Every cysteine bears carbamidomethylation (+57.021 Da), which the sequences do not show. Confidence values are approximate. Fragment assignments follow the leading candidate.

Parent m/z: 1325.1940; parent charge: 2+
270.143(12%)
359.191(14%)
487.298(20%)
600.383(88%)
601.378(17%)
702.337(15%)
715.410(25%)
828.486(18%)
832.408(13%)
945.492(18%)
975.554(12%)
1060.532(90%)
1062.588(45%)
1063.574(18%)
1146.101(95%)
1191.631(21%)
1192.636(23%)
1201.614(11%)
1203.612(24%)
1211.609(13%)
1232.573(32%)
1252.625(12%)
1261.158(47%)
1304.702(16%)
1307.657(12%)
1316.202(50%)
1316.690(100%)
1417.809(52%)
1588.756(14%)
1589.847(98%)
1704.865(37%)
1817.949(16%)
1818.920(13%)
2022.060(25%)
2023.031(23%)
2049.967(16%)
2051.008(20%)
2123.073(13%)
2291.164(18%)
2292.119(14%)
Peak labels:
m/z 1316.69: parent-NH3(2+)
m/z 1589.85: y14
m/z 1146.10: y21(2+)
m/z 1060.53: b10
m/z 600.38: y5
m/z 1417.81: y12
m/z 1316.20: parent-H2O(2+)
m/z 1261.16: y23(2+)
m/z 1062.59: y9
m/z 1704.87: y15
m/z 1232.57: b12
m/z 2022.06: y18
m/z 715.41: y6
m/z 1203.61: b22(2+)
m/z 1192.64: y10 iso1
m/z 1191.63: y10
m/z 487.30: y4
m/z 828.49: y7
m/z 2291.16: y21
m/z 945.49: b9
m/z 2049.97: b19
m/z 1817.95: y16
m/z 1304.70: y11
m/z 359.19: b3
m/z 832.41: b8
m/z 2123.07: y19
m/z 270.14: PAT internal
m/z 1252.63: y23-NH3(2+)
m/z 975.55: y8
m/z 1201.61: y22-H2O(2+)
Likeliest peptide: KTEPATGFIDGDLIESFLDISRPK [very strong, 99%]
Molecular formula: C119H189N29O39 | Theoretical neutral mass: 2648.3697 Da | Mass error: +1.4 ppm | From protein: DNA damage-binding protein 1 (DDB1, Q16531) | Position in protein: 1081-1104 | Observed mass: 2648.373 Da

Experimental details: The sample originates from Homo sapiens. Protein digestion was performed with trypsin. Fragmentation | HCD.